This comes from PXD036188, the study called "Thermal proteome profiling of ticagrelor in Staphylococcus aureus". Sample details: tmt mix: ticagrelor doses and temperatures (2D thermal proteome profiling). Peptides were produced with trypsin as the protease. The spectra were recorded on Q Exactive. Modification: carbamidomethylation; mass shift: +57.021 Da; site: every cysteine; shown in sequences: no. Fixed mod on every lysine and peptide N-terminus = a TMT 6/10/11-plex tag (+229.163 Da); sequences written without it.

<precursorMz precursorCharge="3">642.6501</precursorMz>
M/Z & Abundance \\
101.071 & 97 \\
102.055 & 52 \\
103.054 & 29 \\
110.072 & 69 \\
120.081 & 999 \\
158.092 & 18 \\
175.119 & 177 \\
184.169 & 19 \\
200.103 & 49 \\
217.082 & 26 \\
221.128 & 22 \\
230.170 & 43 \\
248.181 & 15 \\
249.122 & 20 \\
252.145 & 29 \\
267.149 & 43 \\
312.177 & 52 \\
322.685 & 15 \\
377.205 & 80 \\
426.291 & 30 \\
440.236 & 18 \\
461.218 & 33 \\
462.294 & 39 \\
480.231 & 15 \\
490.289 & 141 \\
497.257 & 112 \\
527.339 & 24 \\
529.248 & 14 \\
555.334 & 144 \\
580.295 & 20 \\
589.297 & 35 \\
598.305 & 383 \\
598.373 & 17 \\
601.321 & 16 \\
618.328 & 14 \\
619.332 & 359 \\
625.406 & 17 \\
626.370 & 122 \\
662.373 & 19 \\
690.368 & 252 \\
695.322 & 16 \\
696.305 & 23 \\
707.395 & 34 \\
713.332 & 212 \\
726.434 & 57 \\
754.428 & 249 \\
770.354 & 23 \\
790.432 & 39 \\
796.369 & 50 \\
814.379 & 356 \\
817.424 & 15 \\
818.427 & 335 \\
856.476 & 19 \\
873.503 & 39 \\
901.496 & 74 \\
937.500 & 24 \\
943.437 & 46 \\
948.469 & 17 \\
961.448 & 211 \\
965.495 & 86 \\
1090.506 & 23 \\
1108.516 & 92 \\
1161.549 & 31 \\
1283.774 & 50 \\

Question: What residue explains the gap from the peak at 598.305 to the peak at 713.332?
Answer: Observed 115.027, residue mass 115.027, matched to aspartate (D).

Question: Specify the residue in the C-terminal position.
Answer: R, that is, arginine.

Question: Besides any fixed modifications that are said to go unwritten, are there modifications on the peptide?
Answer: Yes, record oxidation on M1.

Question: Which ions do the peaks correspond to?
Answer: Imm-Q at 101.071, Imm-E at 102.055, Imm-H at 110.072, Imm-F at 120.081, y1-NH3 at 158.092, y1 at 175.119, AQ internal at 200.103, TD internal at 217.082, FT-CO internal at 221.128, whole tag at 230.170, FT internal at 249.122, y2 at 312.177, b1 at 377.205, b2-CH4SO at 426.291, y3 at 440.236, a2 at 462.294, y4-NH3 at 480.231, b2 at 490.289, y4 at 497.257, b3-CH4SO at 555.334, y5-H2O at 580.295, y5 at 598.305, b3-H2O at 601.321, b3 at 619.332, b4-CH4SO at 626.370, a4 at 662.373, b4 at 690.368, y6-H2O at 695.322, y6-NH3 at 696.305, y6 at 713.332, b5-CH4SO at 754.428, a5 at 790.432, y7-H2O at 796.369, y7 at 814.379, b5 at 818.427, b6-CH4SO at 901.496, a6 at 937.500, y8-H2O at 943.437, b6-NH3 at 948.469, y8 at 961.448, b6 at 965.495, y9-H2O at 1090.506, y9 at 1108.516

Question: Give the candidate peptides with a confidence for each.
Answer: M[Oxidation]LEAQFFTDTGQHR (prob. 0.99)